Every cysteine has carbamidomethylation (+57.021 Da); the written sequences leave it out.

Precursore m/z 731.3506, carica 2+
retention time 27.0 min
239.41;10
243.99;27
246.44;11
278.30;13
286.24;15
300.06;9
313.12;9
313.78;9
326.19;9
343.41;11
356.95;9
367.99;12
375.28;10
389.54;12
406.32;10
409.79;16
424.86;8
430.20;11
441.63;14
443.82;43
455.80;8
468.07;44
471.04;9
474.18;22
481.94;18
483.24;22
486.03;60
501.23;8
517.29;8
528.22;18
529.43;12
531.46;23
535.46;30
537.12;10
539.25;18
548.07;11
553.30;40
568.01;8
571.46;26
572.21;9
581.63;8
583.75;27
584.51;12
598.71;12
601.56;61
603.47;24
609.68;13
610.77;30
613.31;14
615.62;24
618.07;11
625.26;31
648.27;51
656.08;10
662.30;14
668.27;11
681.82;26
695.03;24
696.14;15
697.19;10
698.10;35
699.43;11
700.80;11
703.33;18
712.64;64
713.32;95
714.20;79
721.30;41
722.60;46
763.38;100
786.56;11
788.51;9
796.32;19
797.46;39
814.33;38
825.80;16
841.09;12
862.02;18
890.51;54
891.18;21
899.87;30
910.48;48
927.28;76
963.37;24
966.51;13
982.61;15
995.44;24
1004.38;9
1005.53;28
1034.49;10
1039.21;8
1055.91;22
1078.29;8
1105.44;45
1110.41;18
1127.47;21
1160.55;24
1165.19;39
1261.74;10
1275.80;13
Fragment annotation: 406.32 -> y3+ +ACR | 535.46 -> y4+ +E | 648.27 -> y5+ +I | 890.51 -> y7+ +NQ | 1004.38 -> y8+ +N | 1105.44 -> y9+ +T | 553.30 -> y9++ | 243.99 -> b2+ +GW | 356.95 -> b3+ +I | 814.33 -> b7+ | 927.28 -> b8+ +I | 1127.47 -> b10+ +EA | 668.27 -> b6-H2O+ | 796.32 -> b7-H2O+ | 1110.41 -> b10-NH3+ | 430.20 -> a4+ | 722.60 -> p-H2O++
Putative IDs: {"GWITNNQIEACR": 0.99}
Mods: only the fixed ones | Elemental formula: C61H96N20O20S | Calculated mass: 1460.6830 Da | Intensity explained: 22% | Cleavages seen: 8 of 11 | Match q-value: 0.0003

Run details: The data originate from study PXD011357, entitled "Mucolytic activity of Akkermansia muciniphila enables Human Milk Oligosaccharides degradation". The sample was obtained from Akkermansia muciniphila ATCC BAA-835. Cell pellets lysed in SDS/DTT buffer by sonication; 40 µg protein run on a Bis-Tris gel, each lane cut into 3 slices, in-gel trypsin digestion; nLC-MS/MS on LTQ-Orbitrap XL, MaxQuant label-free quantification. Experimental condition: strain: Muc T (ATCC BAA-835); material: cells; genotype: wild type; medium: basal medium with 0.5% purified mucin; time: 15 h. Protein digestion was performed with trypsin. The experiment used CID for fragmentation. Fragment m/z values are accurate only to about 0.5.